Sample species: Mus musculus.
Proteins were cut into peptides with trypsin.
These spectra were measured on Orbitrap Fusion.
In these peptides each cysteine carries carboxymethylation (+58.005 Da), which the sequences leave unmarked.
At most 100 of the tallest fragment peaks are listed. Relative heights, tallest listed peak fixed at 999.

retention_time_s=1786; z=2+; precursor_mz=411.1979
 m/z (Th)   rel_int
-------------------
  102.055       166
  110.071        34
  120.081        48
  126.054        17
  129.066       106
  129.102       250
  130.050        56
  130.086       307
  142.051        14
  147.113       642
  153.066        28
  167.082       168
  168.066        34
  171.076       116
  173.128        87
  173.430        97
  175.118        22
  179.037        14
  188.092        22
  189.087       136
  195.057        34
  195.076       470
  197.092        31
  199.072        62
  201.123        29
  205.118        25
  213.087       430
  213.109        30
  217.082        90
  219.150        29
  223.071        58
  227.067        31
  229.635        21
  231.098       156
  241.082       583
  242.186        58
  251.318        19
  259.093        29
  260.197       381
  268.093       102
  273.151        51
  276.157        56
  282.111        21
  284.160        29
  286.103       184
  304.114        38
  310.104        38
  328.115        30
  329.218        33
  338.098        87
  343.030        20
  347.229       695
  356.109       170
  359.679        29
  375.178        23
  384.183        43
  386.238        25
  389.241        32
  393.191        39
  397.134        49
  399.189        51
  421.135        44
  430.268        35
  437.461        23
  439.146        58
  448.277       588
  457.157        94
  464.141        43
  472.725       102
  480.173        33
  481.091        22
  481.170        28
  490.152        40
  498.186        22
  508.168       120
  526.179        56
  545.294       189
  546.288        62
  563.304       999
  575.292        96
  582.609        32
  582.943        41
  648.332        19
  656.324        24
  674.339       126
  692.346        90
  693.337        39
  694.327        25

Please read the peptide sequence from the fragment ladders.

The neutral mass calculated from the precursor m/z 411.1979 and charge 2+ is 820.381 Da.

Stepping through the y ions from the C-terminus, beginning from water plus a proton (19.018):
y1 147.113: +128.095 = K
y2 260.197: +113.084 = L/I
y3 347.229: +87.032 = S
y4 448.277: +101.048 = T
y5 563.304: +115.027 = D
y6 692.346: +129.042 = E
Last y ion to whole peptide (MH+): 129.04 = E

For the matched peptide, EEDTSLK, the calculated mass is 820.381 Da. The ladders do not distinguish L from I.

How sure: 0.99
Peak identities: 563.304 [y5] | 347.229 [y3] | 147.113 [y1] | 448.277 [y4] | 241.082 [b2-H2O] | 260.197 [y2] | 130.086 [y1-NH3] | 129.102 [y1-H2O] | 545.294 [y5-H2O] | 286.103 [int(DTS-H2O)] | 356.109 [b3-H2O] | 102.055 [a1] | 231.098 [a2] | 189.087 [int(TS)] | 674.339 [y6-H2O] | 171.076 [int(TS-H2O)] | 457.157 [b4-H2O] | 692.346 [y6] | 217.082 [int(DT)] | 173.128 [int(SL-CO)] | 199.072 [int(DT-H2O)] | 242.186 [y2-H2O] | 273.151 [y5-H2O++] | 304.114 [int(DTS)] | 430.268 [y4-H2O] | 329.218 [y3-H2O] | 259.093 [b2] | 201.123 [int(SL)]